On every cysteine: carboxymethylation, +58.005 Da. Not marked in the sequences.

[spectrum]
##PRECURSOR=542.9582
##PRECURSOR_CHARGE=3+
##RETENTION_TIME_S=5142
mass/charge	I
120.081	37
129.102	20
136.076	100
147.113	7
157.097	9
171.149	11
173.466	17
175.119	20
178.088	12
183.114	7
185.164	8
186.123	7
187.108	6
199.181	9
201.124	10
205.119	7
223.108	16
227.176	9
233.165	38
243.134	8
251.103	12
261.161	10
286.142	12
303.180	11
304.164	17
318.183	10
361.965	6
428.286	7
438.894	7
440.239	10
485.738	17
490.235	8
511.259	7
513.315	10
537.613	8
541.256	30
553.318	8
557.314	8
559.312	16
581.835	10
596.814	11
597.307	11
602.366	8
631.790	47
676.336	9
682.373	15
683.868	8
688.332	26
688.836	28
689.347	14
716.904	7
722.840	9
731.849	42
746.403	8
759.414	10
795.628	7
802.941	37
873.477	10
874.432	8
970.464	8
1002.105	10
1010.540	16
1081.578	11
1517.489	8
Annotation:
- 120.08: imm F
- 175.12: y1
- 233.17: a2
- 261.16: b2
- 286.14: GVE internal
- 303.18: y3
- 318.18: b3
- 440.24: y4
- 553.32: y5
- 596.81: y12-H2O^2
- 597.31: y12-NH3^2
- 682.37: y6
- 683.87: y14^2
- 1010.54: y10
- 1081.58: y11
Possible identities: {"FIGVEAGGTLELHGAR": "secure"}
Modifications: none; Share of listed intensity explained: 24%; Bonds covered: 9 of 15; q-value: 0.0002; From protein: Cell surface hyaluronidase CEMIP2 (CEMIP2, Q9UHN6); Protein positions: 221-236; Organism: Homo sapiens; Measured neutral mass: 1625.853 Da; Stretches of unproven order: F1-I2, V4-E5, G7-L10, G14-A15

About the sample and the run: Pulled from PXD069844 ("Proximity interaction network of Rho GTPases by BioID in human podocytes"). Sample species: Homo sapiens. Sample details: material: immortalized podocytes, streptavidin pulldown; treatment: BioID bait Rac1; genotype: nucleotide-free mutant. Digested with trypsin. Instrument = Orbitrap Fusion.